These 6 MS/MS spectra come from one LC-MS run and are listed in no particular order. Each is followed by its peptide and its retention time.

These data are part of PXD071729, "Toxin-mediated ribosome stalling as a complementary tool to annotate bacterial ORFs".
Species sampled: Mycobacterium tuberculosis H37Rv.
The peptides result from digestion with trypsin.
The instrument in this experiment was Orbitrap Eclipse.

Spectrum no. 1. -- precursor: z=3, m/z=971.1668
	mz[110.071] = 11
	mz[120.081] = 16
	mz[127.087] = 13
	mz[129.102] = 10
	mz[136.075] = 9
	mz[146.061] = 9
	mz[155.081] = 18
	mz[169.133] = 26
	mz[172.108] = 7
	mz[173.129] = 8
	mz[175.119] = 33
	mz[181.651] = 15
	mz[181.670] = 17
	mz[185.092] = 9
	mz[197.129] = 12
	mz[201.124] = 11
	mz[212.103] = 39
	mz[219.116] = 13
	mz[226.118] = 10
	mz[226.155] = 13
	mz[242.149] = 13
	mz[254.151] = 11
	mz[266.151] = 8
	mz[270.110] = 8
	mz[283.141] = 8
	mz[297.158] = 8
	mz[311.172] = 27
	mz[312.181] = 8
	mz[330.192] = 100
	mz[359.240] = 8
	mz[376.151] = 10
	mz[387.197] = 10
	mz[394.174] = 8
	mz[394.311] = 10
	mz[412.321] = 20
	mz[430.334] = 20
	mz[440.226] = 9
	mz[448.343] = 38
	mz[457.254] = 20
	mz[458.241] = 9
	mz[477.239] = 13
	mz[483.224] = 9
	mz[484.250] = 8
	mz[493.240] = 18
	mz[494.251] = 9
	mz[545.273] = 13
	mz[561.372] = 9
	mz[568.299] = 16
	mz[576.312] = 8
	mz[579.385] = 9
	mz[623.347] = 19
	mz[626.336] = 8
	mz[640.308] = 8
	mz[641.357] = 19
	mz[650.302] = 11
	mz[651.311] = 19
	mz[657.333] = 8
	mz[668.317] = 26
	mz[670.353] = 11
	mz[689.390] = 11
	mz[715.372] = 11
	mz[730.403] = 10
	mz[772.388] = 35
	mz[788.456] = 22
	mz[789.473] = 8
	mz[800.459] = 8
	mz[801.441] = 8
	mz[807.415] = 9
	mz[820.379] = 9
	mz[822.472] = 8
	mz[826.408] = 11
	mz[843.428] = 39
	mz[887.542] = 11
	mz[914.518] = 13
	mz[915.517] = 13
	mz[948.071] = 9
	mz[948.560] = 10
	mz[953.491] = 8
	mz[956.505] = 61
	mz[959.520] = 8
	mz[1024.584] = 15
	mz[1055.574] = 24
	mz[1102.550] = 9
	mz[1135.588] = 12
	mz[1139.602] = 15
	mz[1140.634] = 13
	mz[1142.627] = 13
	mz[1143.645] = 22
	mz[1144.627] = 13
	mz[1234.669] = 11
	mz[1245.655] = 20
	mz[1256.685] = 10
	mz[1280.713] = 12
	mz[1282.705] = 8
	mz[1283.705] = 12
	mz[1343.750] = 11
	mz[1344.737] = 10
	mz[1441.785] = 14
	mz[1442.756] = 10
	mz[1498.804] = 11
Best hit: QAPNVFSVDGPVTTGPVW[Trp->Kynurenin]VLAGFGAQHR (fairly confident)
Peak assignments: 175.119 -> y1 +R | 312.181 -> y2 +H | 568.299 -> y5 +GAQ | 715.372 -> y6 +F | 772.388 -> y7 +G | 956.505 -> y9 +LA | 1055.574 -> y10 +V | 1245.655 -> y11 +W[Trp->Kynurenin] | 1344.737 -> y12 +V | 1441.785 -> y13 +P | 1498.804 -> y14 +G | 297.158 -> b3 +QAP | 657.333 -> b6 +NVF | 843.428 -> b8 +SV | 494.251 -> y4-17 | 394.174 -> b4-17 | 493.240 -> b5-17 | 640.308 -> b6-17 | 826.408 -> b8-17 | 172.108 -> a2 | 242.149 -> int LAG | 254.151 -> int GPV | 270.110 -> int DGP | 283.141 -> int APN | 311.172 -> int PNV | 458.241 -> int PNVF | 545.273 -> int PNVFS | 110.071 -> imm(H) | 120.081 -> imm(F)
Eluted at 115.7 min

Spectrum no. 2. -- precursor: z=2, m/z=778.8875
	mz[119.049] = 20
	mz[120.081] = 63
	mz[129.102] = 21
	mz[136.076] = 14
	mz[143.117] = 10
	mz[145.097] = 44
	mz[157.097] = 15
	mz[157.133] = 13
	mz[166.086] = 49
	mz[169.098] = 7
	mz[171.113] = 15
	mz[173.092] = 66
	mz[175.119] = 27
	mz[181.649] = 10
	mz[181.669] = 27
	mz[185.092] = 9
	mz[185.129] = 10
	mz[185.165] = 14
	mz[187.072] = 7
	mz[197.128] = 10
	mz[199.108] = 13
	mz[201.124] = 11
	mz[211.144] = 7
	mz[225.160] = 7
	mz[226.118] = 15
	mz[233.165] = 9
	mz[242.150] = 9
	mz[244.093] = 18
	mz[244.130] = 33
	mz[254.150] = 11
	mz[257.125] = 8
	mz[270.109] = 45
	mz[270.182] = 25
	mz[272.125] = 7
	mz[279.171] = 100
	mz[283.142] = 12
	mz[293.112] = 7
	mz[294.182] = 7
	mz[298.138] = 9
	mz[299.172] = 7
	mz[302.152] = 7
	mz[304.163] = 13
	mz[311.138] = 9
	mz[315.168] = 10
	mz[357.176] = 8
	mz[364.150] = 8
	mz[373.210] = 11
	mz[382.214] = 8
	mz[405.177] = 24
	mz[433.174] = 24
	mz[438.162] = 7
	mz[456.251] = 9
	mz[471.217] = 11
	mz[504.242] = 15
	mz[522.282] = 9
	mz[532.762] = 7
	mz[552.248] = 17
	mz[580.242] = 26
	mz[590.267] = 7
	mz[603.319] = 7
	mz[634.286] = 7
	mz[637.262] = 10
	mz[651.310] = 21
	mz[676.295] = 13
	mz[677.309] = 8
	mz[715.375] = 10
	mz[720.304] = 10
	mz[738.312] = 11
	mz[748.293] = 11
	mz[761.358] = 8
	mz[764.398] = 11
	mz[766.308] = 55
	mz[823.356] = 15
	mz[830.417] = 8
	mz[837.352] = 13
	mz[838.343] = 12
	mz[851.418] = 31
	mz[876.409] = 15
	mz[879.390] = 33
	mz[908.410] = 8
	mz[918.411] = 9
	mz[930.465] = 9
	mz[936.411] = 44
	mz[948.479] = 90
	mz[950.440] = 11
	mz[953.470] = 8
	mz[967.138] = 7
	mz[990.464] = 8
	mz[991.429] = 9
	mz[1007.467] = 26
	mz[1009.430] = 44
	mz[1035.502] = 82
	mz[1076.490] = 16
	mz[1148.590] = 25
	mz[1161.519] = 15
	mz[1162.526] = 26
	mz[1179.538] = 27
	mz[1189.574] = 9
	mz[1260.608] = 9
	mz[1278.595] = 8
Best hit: TAAPGDYFGEIGVLF (confident)
Peak assignments: 166.086 -> y1 +F | 279.171 -> y2 +L | 173.092 -> b2 +TA | 244.130 -> b3 +A | 676.295 -> b7 | 823.356 -> b8 +F | 1009.430 -> b10 +GE | 1179.538 -> b12 +IG | 1278.595 -> b13 +V | 226.118 -> b3-18 | 991.429 -> b10-18 | 1161.519 -> b12-18 | 1260.608 -> b13-18 | 145.097 -> a2 | 270.109 -> int PGD | 270.182 -> int IGV | 357.176 -> int GEIG | 433.174 -> int PGDY | 580.242 -> int PGDYF | 637.262 -> int PGDYFG | 120.081 -> imm(F) | 136.076 -> imm(Y)
Eluted at 121.3 min

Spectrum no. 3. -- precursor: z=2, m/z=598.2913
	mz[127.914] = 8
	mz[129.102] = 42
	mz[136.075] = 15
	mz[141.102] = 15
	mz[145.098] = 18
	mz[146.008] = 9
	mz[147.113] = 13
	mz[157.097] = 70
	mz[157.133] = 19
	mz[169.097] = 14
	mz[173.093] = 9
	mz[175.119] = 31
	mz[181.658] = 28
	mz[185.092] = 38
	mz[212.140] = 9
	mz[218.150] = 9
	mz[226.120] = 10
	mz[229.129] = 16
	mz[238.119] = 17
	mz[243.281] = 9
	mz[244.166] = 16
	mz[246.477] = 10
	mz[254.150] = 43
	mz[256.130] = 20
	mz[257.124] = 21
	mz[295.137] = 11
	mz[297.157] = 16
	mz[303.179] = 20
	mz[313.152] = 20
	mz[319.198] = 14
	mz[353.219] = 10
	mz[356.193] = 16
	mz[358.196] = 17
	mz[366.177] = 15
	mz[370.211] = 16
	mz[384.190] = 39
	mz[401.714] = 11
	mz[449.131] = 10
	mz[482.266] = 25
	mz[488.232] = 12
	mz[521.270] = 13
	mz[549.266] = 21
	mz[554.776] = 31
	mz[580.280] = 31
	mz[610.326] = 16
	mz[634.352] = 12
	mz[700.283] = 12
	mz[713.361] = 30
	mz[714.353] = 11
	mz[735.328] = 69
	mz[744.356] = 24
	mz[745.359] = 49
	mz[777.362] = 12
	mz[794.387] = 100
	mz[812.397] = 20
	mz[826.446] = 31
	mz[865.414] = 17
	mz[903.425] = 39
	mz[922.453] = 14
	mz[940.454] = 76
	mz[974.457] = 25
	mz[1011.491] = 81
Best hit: SPAGAW[Oxidation]QYTAK (fairly confident)
Peak assignments: 147.113 -> y1 +K | 218.150 -> y2 +A | 319.198 -> y3 +T | 482.266 -> y4 +Y | 610.326 -> y5 +Q | 812.397 -> y6 +W[Oxidation] | 940.454 -> y8 +GA | 1011.491 -> y9 +A | 554.776 -> y10^2 +P | 185.092 -> b2 +SP | 256.130 -> b3 +A | 313.152 -> b4 +G | 384.190 -> b5 +A | 129.102 -> y1-18 | 794.387 -> y6-18 | 865.414 -> y7-18 | 922.453 -> y8-18 | 238.119 -> b3-18 | 366.177 -> b5-18 | 157.097 -> a2 | 356.193 -> a5 | 141.102 -> int PA-28 | 145.098 -> int TA-28 | 169.097 -> int PA | 173.093 -> int TA | 226.120 -> int PAG | 297.157 -> int PAGA | 136.075 -> imm(Y)
Eluted at 32.3 min

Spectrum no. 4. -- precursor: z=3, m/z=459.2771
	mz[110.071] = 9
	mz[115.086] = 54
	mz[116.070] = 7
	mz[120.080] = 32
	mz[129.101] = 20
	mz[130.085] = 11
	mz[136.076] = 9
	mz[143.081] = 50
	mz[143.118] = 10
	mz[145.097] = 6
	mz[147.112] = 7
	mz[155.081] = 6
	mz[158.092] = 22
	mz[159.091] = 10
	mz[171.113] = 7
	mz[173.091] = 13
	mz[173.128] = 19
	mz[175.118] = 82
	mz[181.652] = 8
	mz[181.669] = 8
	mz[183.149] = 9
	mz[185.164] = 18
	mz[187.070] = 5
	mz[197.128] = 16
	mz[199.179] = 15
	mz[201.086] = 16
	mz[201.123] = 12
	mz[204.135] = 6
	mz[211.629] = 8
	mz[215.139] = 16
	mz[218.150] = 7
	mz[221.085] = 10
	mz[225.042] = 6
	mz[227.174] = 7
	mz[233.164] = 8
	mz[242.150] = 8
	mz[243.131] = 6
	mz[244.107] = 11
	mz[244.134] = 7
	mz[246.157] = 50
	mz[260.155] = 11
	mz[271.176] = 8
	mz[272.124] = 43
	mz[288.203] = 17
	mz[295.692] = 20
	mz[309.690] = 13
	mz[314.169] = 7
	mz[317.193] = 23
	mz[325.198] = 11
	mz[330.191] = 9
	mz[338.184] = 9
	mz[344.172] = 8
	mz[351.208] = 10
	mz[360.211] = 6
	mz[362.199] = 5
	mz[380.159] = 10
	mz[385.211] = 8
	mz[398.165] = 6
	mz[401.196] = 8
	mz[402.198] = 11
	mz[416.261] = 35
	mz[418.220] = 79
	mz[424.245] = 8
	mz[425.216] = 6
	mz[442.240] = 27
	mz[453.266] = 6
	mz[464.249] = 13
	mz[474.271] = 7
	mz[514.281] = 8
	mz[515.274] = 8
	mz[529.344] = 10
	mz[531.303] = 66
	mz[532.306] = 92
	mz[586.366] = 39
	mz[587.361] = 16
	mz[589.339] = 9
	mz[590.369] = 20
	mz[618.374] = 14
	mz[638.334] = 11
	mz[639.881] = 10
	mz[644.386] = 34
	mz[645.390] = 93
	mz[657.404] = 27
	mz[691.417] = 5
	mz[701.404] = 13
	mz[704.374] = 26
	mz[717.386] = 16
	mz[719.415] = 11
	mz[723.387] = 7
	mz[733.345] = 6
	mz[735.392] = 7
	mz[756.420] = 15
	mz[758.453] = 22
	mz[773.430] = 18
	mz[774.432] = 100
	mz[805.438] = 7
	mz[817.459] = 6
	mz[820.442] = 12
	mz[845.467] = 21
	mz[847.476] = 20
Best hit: PARPPVTAGLVAAR (confident)
Peak assignments: 175.118 -> y1 +R | 246.157 -> y2 +A | 317.193 -> y3 +A | 416.261 -> y4 +V | 529.344 -> y5 +L | 586.366 -> y6 +G | 657.404 -> y7 +A | 758.453 -> y8 +T | 639.881 -> y13^2 | 325.198 -> b3 +PAR | 211.629 -> b4^2 +P | 260.155 -> b5^2 +P | 618.374 -> b6 +V | 309.690 -> b6^2 | 719.415 -> b7 +T | 360.211 -> b7^2 | 847.476 -> b9 +AG | 424.245 -> b9^2 | 158.092 -> y1-17 | 701.404 -> b7-18 | 351.208 -> b7-18^2 | 773.430 -> b8-17 | 242.150 -> int AGL
Eluted at 79.1 min

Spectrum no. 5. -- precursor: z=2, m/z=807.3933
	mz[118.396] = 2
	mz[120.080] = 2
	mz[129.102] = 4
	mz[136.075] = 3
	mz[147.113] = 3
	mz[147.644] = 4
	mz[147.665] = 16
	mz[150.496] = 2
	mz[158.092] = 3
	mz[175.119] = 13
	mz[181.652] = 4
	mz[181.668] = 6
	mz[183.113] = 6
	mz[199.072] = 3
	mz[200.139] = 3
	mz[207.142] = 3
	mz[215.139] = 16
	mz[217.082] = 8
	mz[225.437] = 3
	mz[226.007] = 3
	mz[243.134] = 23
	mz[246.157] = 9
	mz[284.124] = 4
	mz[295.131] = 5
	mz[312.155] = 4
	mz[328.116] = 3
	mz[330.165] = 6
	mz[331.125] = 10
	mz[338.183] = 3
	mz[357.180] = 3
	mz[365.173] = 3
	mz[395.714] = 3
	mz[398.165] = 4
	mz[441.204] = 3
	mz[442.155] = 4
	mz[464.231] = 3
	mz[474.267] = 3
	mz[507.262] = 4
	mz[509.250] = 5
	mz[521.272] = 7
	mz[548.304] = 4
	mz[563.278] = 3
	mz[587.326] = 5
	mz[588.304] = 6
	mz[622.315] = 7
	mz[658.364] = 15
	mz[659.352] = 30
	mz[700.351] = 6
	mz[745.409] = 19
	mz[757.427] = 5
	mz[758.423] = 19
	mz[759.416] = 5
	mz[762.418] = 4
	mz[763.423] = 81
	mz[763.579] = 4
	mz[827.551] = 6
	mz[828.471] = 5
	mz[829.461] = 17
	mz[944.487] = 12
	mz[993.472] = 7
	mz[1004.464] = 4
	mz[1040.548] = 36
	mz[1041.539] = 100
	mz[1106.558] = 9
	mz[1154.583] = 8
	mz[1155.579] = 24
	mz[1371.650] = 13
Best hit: IESENPDAVANVQ[Deamidated]AR (fairly confident); alternatively IESENPDAVAN[Deamidated]VQAR (doubtful)
Peak assignments, taking the likeliest candidate: 175.119 -> y1 +R | 246.157 -> y2 +A | 474.267 -> y4 +VQ[Deamidated] | 588.304 -> y5 +N | 659.352 -> y6 +A | 758.423 -> y7 +V | 829.461 -> y8 +A | 944.487 -> y9 +D | 1041.539 -> y10 +P | 521.272 -> y10^2 | 1155.579 -> y11 +N | 1371.650 -> y13 +SE | 243.134 -> b2 +IE | 330.165 -> b3 +S | 158.092 -> y1-17 | 464.231 -> y9-17^2 | 312.155 -> b3-18 | 441.204 -> b4-18 | 215.139 -> a2 | 199.072 -> int ES-18 | 217.082 -> int ES | 284.124 -> int PDA | 331.125 -> int SEN | 357.180 -> int DAVA
Eluted at 53.5 min

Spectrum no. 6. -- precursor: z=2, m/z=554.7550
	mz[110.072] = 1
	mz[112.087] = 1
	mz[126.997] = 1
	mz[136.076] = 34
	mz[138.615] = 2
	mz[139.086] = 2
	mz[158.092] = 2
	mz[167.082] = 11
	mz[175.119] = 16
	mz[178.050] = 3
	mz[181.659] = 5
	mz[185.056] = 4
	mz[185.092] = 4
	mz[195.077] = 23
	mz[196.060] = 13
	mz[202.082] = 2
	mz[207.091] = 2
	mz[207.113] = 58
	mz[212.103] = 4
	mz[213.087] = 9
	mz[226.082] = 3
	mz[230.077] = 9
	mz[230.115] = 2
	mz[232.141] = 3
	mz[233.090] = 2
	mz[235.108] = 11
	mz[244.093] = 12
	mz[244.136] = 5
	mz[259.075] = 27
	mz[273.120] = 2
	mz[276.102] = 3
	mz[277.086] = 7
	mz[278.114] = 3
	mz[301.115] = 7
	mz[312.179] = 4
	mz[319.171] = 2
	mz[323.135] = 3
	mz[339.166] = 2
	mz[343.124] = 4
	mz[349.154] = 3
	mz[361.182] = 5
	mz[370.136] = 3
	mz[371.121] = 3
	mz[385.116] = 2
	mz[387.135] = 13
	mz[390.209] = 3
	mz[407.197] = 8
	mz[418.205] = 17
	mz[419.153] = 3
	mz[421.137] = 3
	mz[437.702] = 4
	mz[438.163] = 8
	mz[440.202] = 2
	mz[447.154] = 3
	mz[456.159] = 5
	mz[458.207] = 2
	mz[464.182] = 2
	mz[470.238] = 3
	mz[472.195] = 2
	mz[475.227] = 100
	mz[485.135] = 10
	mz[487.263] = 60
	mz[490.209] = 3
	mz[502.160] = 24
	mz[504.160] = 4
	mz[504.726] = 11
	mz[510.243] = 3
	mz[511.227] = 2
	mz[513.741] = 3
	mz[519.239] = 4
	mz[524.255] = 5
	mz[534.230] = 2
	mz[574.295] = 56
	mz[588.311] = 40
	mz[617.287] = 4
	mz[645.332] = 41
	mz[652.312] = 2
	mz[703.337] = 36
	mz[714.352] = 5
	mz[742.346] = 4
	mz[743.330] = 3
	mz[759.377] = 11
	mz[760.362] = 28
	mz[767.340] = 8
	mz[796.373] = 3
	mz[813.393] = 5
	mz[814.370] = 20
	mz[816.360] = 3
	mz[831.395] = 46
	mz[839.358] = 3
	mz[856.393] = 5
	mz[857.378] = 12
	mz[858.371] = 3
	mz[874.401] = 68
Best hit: AYNN[Deamidated]ASPASGR (confident)
Peak assignments: 175.119 -> y1 +R | 232.141 -> y2 +G | 319.171 -> y3 +S | 390.209 -> y4 +A | 487.263 -> y5 +P | 244.136 -> y5^2 | 574.295 -> y6 +S | 645.332 -> y7 +A | 760.362 -> y8 +N[Deamidated] | 874.401 -> y9 +N | 437.702 -> y9^2 | 519.239 -> y10^2 +Y | 235.108 -> b2 +AY | 349.154 -> b3 +N | 464.182 -> b4 +N[Deamidated] | 158.092 -> y1-17 | 470.238 -> y5-17 | 742.346 -> y8-18 | 743.330 -> y8-17 | 856.393 -> y9-18 | 857.378 -> y9-17 | 447.154 -> b4-17 | 207.113 -> a2 | 167.082 -> int SP-18 | 185.092 -> int SP | 202.082 -> int NN[Deamidated]-28 | 230.077 -> int NN[Deamidated] | 278.114 -> int YN | 301.115 -> int NN[Deamidated]A | 112.087 -> imm(R-17) | 136.076 -> imm(Y)
Eluted at 24.0 min